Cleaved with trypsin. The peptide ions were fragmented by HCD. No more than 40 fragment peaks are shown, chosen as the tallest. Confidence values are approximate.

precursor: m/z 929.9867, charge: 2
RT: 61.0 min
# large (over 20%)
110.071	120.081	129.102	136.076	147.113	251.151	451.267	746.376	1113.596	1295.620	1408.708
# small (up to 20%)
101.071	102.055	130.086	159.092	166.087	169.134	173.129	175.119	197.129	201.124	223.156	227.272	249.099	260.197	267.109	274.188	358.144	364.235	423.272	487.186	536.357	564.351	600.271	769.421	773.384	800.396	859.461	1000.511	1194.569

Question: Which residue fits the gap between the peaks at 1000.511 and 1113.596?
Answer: The gap is 113.085, which matches leucine or isoleucine (L/I), residue mass 113.084.

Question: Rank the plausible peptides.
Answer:
1) SLLHLTGYDLPMEELK (near certain)

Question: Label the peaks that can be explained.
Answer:
147.113 → y1
260.197 → y2
746.376 → y6
859.461 → y7
1194.569 → y10
1295.620 → y11
1408.708 → y12
773.384 → y13^2+
201.124 → b2
451.267 → b4
564.351 → b5
1000.511 → b9
1113.596 → b10
800.396 → b14^2+
129.102 → y1-18
130.086 → y1-17
173.129 → a2
423.272 → a4
536.357 → a5
223.156 → internal LH-28
251.151 → internal LH
358.144 → internal PME
364.235 → internal LLH
487.186 → internal PMEE
600.271 → internal PMEEL
102.055 → Imm-E
110.071 → Imm-H
136.076 → Imm-Y